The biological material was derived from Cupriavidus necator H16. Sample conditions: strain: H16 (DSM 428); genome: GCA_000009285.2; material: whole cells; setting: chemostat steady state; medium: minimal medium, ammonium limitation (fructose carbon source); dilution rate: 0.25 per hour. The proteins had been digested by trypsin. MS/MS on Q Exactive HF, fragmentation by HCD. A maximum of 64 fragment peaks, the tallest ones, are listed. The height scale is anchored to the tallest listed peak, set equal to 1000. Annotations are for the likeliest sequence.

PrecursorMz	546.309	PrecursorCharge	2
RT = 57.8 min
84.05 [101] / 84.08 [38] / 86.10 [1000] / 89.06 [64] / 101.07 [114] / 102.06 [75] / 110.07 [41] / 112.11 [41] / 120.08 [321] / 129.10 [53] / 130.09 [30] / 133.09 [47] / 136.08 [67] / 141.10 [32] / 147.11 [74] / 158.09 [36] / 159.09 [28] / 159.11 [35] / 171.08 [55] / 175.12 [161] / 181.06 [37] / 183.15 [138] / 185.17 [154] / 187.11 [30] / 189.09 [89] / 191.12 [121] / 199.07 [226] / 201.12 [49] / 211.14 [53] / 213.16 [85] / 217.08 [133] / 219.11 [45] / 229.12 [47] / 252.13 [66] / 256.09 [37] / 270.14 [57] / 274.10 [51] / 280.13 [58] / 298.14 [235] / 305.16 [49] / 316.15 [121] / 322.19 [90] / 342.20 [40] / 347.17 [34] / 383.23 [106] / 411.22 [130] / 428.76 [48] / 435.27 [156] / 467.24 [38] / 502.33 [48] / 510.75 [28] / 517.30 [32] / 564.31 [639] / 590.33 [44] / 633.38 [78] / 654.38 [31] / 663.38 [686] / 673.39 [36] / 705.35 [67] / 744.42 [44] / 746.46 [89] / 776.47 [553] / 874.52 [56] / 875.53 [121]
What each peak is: 84.05 (imm(E-H2O)), 86.10 (imm(L/I)), 102.06 (a1+), 120.08 (imm(F)), 158.09 (y1-NH3+), 159.11 (SV-CO internal), 175.12 (y1+), 185.17 (VL-CO internal), 187.11 (SV internal), 189.09 (a2+), 199.07 (b2-H2O+), 201.12 (VE-CO internal), 213.16 (VL internal), 217.08 (b2+), 229.12 (VE internal), 298.14 (b3-H2O+), 305.16 (y2-NH3+), 316.15 (b3+), 322.19 (y2+), 342.20 (LVE internal), 411.22 (b4-H2O+), 435.27 (y3+), 564.31 (y4+), 663.38 (y5+), 776.47 (y6+), 875.53 (y7+)
ID: ESVLVELFR
P(correct): 50%
Could also be: ESVIVELFR, probability 50%
Observed mass: 1090.603 Da